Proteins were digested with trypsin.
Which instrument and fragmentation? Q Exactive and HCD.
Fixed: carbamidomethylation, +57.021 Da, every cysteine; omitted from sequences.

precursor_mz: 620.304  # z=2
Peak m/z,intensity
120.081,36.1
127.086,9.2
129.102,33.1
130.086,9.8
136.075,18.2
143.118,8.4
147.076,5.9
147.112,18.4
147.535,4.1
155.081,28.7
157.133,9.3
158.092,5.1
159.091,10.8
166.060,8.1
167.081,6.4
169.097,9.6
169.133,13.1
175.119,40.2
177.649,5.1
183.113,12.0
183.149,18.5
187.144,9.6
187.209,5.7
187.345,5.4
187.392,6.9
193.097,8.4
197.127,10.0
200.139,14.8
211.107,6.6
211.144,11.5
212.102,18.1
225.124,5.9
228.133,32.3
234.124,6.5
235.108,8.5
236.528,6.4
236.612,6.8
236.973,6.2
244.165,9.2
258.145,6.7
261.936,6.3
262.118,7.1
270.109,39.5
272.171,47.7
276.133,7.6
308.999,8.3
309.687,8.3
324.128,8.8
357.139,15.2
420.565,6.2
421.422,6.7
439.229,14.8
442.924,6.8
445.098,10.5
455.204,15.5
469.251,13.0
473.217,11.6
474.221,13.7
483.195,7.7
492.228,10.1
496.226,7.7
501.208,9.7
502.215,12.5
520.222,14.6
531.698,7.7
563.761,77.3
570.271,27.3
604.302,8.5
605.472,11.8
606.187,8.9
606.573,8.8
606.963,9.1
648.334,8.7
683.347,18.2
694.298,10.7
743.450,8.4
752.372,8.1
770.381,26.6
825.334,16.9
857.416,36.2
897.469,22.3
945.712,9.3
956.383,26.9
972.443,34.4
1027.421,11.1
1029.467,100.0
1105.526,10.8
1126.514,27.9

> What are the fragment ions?
y1 +R: 175.119
y3 +TY: 439.229
y4 +M: 570.271
y5 +L: 683.347
y6 +S: 770.381
y7 +S: 857.416
y8 +D: 972.443
y9 +G: 1029.467
y10 +P: 1126.514
y10^2: 563.761
b2 +LP: 211.144
y1-17: 158.092
y6-18: 752.372
a2: 183.149
PGD internal: 270.109
PGDS internal: 357.139
imm. Y: 136.075

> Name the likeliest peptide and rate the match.
LPGDSSLMTYR
Confidence: 0.99
Lower-ranked matches: none close

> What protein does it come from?
DDB1- and CUL4-associated factor 11 (DCAF11, Q8TEB1), residues 422 to 432.

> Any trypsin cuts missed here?
No, none.

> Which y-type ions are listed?
y1, y3, y4, y5, y6, y7, y8, y9 and y10.